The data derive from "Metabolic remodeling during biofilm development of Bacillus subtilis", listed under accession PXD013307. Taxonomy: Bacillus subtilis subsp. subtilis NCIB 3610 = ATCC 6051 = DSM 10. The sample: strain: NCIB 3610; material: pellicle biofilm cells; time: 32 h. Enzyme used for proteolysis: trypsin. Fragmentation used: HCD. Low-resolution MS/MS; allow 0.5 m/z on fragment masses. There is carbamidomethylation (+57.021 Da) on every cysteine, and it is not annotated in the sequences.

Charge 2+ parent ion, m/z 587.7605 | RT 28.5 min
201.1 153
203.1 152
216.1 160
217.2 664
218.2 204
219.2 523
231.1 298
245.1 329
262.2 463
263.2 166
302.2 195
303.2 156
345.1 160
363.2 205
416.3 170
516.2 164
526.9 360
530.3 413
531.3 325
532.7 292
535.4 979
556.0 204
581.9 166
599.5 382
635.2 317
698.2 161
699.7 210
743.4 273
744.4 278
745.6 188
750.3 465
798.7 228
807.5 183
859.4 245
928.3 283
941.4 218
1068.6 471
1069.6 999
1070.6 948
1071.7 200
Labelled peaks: y3 at 363.2, y6 at 698.2, y8 at 928.3, y3-H2O at 345.1, a2 at 219.2
Shortlist:
- M[Oxidation]VTEFGMSEK | 0.85
Elemental formula: C49H79N11O18S2; Monoisotopic mass: 1173.5046 Da; Mass error: +1.6 ppm; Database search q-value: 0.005; Source protein: ATP-dependent zinc metalloprotease FtsH (ftsH, P37476); Protein's organism: Bacillus subtilis; Neutral mass: 1173.506 Da; Order taken from the database: M1-V2, T3-E4, F5-M7, S8-K10